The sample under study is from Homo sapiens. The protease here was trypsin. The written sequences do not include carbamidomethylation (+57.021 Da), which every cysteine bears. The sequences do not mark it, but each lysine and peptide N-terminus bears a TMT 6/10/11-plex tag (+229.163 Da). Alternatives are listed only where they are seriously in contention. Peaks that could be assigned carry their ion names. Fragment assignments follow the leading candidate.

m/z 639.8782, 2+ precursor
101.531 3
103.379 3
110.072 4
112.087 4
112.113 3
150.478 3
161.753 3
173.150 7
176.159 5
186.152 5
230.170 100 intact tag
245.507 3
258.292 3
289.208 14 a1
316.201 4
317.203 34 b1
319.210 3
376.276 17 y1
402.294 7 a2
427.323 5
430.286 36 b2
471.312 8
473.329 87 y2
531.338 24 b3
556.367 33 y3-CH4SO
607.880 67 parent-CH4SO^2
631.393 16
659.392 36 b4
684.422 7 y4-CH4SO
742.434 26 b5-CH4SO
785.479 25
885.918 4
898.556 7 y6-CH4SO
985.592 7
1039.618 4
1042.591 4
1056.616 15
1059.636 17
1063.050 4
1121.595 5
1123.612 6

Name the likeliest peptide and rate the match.
SLTQM(+15.99)PK (0.99)

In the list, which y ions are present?
y1 and y2.